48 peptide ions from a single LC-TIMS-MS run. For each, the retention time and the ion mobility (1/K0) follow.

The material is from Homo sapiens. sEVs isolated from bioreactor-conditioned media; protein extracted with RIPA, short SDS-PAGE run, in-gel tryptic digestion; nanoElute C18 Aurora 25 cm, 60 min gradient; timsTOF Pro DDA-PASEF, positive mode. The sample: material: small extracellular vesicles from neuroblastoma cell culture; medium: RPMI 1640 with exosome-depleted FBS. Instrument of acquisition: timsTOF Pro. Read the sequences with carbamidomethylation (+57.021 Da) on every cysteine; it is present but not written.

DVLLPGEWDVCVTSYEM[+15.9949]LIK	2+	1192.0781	57.5	1.265
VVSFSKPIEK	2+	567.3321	16.0	0.923
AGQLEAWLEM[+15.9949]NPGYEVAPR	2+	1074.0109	43.2	1.193
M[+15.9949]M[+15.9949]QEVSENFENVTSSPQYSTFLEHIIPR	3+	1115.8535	50.3	1.057
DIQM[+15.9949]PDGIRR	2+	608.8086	13.2	0.906
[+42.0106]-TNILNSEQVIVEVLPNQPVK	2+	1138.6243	53.3	1.337
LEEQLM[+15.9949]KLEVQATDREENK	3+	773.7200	25.7	0.987
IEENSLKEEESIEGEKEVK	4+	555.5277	18.8	0.862
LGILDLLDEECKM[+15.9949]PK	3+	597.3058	46.4	0.879
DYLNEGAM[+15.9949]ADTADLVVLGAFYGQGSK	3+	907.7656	53.8	1.113
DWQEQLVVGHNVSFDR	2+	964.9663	36.2	1.153
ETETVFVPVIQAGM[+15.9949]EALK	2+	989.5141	48.1	1.201
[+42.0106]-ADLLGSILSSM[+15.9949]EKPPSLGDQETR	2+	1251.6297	55.0	1.381
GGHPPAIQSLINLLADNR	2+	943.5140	50.4	1.175
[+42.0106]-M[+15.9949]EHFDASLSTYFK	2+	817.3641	40.6	1.068
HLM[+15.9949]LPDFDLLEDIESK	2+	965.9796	52.7	1.156
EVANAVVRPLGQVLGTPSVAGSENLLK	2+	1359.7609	44.2	1.395
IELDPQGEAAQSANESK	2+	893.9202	21.6	1.101
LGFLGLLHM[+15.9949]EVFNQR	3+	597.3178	47.6	0.866
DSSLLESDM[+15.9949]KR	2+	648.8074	13.4	0.955
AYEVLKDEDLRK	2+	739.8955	17.2	1.031
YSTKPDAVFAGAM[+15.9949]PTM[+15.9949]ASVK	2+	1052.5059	24.0	1.176
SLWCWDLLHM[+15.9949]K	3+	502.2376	42.2	0.780
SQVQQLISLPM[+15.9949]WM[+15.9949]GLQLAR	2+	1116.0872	52.4	1.240
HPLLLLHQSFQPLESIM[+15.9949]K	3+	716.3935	38.3	0.923
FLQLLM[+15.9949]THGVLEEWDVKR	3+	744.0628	42.5	0.989
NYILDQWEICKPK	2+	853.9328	34.9	1.133
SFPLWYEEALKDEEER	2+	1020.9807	40.6	1.226
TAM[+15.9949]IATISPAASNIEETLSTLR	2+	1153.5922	49.9	1.273
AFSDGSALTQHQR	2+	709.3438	13.8	1.041
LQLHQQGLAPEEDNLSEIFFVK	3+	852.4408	47.4	0.981
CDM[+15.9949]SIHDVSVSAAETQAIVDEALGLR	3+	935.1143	53.9	1.166
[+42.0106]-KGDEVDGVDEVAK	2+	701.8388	17.1	0.971
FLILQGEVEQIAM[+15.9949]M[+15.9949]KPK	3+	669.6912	40.7	0.929
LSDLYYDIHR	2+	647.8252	25.0	0.959
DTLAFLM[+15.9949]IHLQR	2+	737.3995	43.2	1.069
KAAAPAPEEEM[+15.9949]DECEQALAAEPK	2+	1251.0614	21.4	1.232
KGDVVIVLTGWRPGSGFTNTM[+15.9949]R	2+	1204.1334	37.5	1.335
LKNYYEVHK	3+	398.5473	10.1	0.706
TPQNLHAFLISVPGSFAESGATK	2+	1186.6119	43.3	1.268
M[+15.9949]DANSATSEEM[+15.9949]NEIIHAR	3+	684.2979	19.4	0.903
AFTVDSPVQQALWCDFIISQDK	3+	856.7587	56.1	1.036
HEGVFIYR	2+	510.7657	18.9	0.857
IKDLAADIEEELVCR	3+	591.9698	43.1	0.831
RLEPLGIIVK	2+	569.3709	31.2	0.931
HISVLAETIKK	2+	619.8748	16.3	0.937
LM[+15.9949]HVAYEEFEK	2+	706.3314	20.4	0.976
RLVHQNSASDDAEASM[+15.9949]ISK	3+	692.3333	10.5	0.892